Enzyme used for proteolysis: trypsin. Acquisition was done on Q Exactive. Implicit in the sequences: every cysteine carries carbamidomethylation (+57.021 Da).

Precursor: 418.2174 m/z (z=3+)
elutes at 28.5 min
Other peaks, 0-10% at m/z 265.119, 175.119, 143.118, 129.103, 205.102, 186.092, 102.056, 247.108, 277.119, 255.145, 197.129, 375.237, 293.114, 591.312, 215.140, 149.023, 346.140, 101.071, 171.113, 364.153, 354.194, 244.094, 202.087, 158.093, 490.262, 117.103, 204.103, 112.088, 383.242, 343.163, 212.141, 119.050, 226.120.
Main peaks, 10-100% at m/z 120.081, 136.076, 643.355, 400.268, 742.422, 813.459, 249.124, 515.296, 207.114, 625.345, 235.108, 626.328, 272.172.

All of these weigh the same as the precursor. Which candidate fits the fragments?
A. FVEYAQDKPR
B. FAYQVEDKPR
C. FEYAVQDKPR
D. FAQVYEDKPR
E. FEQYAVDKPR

C

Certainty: 99%
Fragment matches:
- y(1), 175.119
- y(2), 272.172
- y(3), 400.268
- y(4), 515.296
- y(5), 643.355
- y(6), 742.422
- y(7), 813.459
- b(2), 277.119
- y(1)-NH3, 158.093
- y(2)-NH3, 255.145
- y(3)-NH3, 383.242
- y(5)-H2O, 625.345
- y(5)-NH3, 626.328
- a(2), 249.124
- internal AV-CO, 143.118
- internal AV, 171.113
- internal YA-CO, 207.114
- internal YA, 235.108
- internal QD, 244.094
- internal EY-CO, 265.119
- internal EY, 293.114
- internal VQD, 343.163
- internal EYA-H2O, 346.140
- internal EYA, 364.153
- immonium Q, 101.071
- immonium E, 102.056
- immonium R-NH3, 112.088
- immonium F, 120.081
- immonium Y, 136.076